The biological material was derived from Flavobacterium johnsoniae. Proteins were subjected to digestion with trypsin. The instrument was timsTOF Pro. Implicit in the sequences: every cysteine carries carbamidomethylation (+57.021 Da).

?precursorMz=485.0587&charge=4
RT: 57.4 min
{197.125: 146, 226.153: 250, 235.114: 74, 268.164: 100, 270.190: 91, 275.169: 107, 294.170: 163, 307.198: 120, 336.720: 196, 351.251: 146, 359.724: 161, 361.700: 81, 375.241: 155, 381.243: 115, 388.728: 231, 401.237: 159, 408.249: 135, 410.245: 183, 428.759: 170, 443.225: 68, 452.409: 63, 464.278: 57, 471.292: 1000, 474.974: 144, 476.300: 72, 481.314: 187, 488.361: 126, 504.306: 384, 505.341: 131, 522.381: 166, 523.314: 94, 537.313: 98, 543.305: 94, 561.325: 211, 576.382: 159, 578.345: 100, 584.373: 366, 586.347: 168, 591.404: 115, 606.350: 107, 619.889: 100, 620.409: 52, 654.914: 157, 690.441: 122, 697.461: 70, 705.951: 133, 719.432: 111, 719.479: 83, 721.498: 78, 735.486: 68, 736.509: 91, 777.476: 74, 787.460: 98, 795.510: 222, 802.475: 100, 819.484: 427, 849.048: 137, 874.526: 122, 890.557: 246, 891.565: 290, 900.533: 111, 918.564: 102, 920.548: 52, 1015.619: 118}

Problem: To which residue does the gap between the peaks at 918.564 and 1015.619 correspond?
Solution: A residue mass of 97.053, that of proline (P), matches the observed gap of 97.055.

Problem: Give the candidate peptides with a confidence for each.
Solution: LRPHTLTVPKPLIPVAGK (0.99)

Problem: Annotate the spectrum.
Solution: y3 +AGK (275.169), y5 +PV (471.292), y6 +I (584.373), y7 +L (697.461), b2 +LR (270.190), b4 +PH (504.306), b6++ +TL (359.724), b7 +T (819.484), b7++ (410.245), b8 +V (918.564), b9 +P (1015.619), y8-NH3 (777.476), b5-H2O++ (294.170), b7-H2O++ (401.237), b8-H2O (900.533), a8 (890.557), internal PVA (268.164)

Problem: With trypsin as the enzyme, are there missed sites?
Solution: Missed sites: 0.